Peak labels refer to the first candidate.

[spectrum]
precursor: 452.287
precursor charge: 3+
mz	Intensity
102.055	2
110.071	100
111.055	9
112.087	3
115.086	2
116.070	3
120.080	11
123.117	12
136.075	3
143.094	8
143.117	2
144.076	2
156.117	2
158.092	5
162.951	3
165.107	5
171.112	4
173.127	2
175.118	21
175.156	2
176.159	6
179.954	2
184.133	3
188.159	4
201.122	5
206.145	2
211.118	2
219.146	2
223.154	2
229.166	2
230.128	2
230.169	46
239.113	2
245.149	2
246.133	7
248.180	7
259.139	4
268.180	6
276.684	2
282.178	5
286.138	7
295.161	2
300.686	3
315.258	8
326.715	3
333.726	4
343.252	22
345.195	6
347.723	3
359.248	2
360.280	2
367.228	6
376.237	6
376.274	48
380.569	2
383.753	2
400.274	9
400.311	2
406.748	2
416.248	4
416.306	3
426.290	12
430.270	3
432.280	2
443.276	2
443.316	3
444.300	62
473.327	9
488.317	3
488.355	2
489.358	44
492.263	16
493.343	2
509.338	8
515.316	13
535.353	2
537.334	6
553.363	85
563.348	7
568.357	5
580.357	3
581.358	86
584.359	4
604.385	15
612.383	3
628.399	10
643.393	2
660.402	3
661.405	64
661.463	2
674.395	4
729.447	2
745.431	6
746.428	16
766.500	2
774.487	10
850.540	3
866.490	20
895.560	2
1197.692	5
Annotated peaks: 376.274: y1 +K[TMT6plex], 489.358: y2 +I, 604.385: y3 +D, 661.405: y4 +G, 774.487: y5 +L, 343.252: b1 +[TMT6plex]-I, 444.300: b2 +T, 581.358: b3 +H, 347.723: b4++ +L, 376.237: b5++ +G, 866.490: b6 +D, 359.248: y1-NH3, 643.393: y4-H2O, 426.290: b2-H2O, 563.348: b3-H2O, 282.178: b3-H2O++, 367.228: b5-H2O++, 315.258: a1, 416.306: a2, 553.363: a3, 143.117: int. LG-CO, 171.112: int. LG, 211.118: int. TH-CO, 239.113: int. TH, 286.138: int. LGD, 110.071: immonium H, 230.169: intact tag
Putative peptide: [TMT6plex]-ITHLGDIK[TMT6plex]
Estimated probability: 99%
Next best: none found
Modified residues: a TMT 6/10/11-plex tag on the N-terminus and a TMT 6/10/11-plex tag on K8 | Formula: C56[13C]8H109N13[15N]2O16 | Bond coverage: 7 of 7 | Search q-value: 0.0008 | Organism: Nematostella vectensis

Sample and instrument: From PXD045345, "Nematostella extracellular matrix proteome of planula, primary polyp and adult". Sample source (organism): Nematostella vectensis. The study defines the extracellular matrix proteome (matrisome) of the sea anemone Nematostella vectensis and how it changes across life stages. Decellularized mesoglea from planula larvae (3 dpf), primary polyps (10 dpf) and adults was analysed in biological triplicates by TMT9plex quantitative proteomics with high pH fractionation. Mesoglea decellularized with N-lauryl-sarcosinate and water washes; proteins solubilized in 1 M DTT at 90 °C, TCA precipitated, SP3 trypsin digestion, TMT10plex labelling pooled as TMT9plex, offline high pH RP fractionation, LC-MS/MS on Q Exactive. Sample conditions: material: decellularized mesoglea (extracellular matrix). The proteins underwent trypsin digestion. Note that the instrument was Q Exactive.